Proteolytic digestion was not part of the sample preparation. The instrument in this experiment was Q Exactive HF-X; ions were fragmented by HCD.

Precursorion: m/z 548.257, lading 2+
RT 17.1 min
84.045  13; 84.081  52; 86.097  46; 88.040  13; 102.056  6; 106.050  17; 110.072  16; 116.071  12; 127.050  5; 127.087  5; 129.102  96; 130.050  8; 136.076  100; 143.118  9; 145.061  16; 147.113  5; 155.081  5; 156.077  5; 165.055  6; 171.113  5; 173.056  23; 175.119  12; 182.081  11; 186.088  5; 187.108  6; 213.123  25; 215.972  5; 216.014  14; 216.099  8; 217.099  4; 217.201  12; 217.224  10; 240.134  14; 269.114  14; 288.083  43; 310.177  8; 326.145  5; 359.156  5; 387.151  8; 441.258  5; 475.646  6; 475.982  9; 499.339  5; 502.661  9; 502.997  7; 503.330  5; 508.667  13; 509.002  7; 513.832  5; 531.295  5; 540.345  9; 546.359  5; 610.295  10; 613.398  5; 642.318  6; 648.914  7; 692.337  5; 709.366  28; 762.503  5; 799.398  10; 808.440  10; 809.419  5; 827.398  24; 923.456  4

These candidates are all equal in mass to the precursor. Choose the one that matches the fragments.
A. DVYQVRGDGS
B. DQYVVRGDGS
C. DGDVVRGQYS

Answer C: DGDVVRGQYS. The b and y ions that match come to 1 for A, 1 for B and 11 for C.

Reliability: 99%
Marked peaks: 106.050 (y1), 269.114 (y2), 610.295 (y5), 709.366 (y6), 808.440 (y7), 923.456 (y8), 173.056 (b2), 288.083 (b3), 387.151 (b4), 642.318 (b6), 827.398 (b8), 692.337 (y6-NH3), 88.040 (a1), 145.061 (a2), 359.156 (a4), 441.258 (internal VRGQ), 84.045 (imm. Q-NH3), 136.076 (imm. Y)